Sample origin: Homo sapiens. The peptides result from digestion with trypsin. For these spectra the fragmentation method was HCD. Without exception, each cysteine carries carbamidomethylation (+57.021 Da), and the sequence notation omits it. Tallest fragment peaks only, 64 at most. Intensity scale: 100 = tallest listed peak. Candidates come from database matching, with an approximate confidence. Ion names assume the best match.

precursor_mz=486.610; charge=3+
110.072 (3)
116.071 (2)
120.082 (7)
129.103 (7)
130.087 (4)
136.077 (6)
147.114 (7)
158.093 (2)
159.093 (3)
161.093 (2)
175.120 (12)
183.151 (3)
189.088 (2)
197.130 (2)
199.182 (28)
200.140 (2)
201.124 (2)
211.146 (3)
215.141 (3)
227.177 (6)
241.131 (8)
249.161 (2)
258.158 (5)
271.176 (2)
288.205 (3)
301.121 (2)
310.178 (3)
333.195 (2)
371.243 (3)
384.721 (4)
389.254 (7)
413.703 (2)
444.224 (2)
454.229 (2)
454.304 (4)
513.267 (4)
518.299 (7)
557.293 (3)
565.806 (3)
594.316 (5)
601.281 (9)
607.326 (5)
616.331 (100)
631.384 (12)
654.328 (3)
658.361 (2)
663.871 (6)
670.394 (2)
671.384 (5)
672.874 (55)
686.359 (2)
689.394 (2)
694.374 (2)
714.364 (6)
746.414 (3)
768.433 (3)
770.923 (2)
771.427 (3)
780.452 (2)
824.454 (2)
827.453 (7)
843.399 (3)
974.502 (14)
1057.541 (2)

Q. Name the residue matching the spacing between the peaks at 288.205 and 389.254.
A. The two peaks differ by 101.049; this matches threonine (T), residue mass 101.048.

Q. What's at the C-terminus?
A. Arginine, i.e. R.

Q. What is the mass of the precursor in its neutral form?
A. By the relation M = (m/z − 1.00728) × 3, M is 1456.808 Da.

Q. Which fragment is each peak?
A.
- 175.120: y1 +R
- 288.205: y2 +L
- 389.254: y3 +T
- 518.299: y4 +Q(deam)
- 631.384: y5 +L
- 746.414: y6 +D
- 974.502: y8 +PM
- 565.806: y9 2+ +R
- 616.331: y10 2+ +T
- 672.874: y11 2+ +I
- 227.177: b2 +II
- 827.453: b7
- 158.093: y1-NH3
- 271.176: y2-NH3
- 371.243: y3-H2O
- 557.293: y9-NH3 2+
- 607.326: y10-H2O 2+
- 663.871: y11-H2O 2+
- 199.182: a2
- 197.130: int IT-H2O
- 215.141: int IT
- 258.158: int TR

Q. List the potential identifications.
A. IITRPMDLQ(deam)TLR (high, 90%)